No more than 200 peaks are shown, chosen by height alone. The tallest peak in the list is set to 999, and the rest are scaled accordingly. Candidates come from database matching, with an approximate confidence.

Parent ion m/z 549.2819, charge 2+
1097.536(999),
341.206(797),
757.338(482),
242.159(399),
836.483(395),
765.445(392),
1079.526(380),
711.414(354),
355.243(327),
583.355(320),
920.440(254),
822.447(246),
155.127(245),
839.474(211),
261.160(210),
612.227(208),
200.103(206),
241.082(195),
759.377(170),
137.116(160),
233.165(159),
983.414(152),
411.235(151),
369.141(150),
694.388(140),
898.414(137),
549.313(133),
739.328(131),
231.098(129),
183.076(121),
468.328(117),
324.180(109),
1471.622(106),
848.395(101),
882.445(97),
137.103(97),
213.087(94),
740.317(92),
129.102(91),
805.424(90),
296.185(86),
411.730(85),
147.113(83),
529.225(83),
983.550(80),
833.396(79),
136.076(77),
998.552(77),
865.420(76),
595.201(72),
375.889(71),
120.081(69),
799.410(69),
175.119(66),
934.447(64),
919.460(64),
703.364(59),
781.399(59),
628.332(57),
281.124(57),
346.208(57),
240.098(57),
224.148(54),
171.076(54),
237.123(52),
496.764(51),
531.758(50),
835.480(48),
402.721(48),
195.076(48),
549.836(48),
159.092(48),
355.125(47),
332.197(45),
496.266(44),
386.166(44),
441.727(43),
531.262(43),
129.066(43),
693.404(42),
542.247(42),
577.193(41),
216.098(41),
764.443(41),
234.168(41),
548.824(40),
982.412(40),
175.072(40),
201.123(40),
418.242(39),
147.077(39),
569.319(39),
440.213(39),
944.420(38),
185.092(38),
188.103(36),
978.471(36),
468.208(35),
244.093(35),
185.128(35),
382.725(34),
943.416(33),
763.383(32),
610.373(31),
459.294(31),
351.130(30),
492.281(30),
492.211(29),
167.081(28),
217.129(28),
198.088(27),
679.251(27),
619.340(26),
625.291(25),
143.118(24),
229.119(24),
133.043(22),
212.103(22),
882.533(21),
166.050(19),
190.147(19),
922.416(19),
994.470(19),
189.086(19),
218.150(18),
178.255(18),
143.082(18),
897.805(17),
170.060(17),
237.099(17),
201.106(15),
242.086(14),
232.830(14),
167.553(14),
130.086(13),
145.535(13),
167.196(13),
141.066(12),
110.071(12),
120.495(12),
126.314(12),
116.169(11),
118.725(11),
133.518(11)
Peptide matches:
- EEQQDILSK(+8.01) (very strong)
PTMs: a heavy SILAC label on K9
Error: +0.1 ppm
Backbone bonds with an ion: 7 of 8
Protein's organism: Homo sapiens
Observed mass: 1096.549 Da
Order taken from the database: none
Explained peaks:
| m/z | ion |
|---|---|
| 242.16 | y2 |
| 711.41 | y6 |
| 355.24 | y3 |
| 583.36 | y5 |
| 822.45 | y7-NH3 |
| 155.13 | y1 |
| 839.47 | y7 |
| 612.23 | b5-H2O |
| 241.08 | b2-H2O |
| 137.12 | y1-H2O |
| 411.24 | y7-H2O²⁺ |
| 369.14 | b3-H2O |
| 694.39 | y6-NH3 |
| 231.10 | a2 |
| 468.33 | y4 |
| 411.73 | y7-NH3²⁺ |
| 224.15 | y2-H2O |
| 386.17 | int(EQQ) |
| 693.40 | y6-H2O |
| 242.09 | b2-H2O iso1 |

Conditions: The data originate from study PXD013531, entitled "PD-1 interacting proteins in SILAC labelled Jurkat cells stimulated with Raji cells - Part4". The sample is from Homo sapiens. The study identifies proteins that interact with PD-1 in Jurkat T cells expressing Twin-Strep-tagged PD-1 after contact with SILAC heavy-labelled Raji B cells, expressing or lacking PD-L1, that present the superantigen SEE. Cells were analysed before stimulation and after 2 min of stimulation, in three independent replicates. Protease used: trypsin. The measurements were made on Orbitrap Fusion Lumos. Fragment peaks have been charge-reduced to 1+ wherever their charge could be determined.